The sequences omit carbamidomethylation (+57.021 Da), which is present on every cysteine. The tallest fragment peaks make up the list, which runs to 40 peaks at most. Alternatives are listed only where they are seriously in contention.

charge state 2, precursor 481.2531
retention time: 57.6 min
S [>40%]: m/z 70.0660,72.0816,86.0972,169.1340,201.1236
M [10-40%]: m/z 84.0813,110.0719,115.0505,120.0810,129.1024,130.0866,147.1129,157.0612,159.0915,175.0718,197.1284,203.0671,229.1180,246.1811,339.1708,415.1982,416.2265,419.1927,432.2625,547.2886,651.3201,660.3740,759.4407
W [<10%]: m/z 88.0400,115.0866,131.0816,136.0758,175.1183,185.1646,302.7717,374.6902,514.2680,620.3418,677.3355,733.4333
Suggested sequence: SDVLDWVK
Confidence in the match: very strong
Mods: none
Elemental formula: C44H68N10O14
Monoisotopic mass: 960.4916 Da
Precursor mass error: +0.0 ppm
Residues whose order the peaks leave open: S1-D2
Matched peaks: 147.1129 -> y1; 246.1811 -> y2; 432.2625 -> y3; 547.2886 -> y4; 660.3740 -> y5; 759.4407 -> y6; 203.0671 -> b2; 129.1024 -> y1-H2O; 130.0866 -> y1-NH3; 175.0718 -> a2; 201.1236 -> LD-CO internal; 229.1180 -> LD internal; 415.1982 -> LDW internal; 514.2680 -> VLDW internal; 72.0816 -> immonium V; 84.0813 -> immonium K-NH3; 86.0972 -> immonium L/I; 88.0400 -> immonium D; 159.0915 -> immonium W

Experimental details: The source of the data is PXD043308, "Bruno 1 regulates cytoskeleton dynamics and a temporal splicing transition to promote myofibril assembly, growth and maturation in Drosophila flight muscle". The specimen is from Drosophila melanogaster. Recorded for this sample: material: flight muscle. Proteins were digested with trypsin. Instrument used: Q Exactive HF. Fragmentation used: HCD.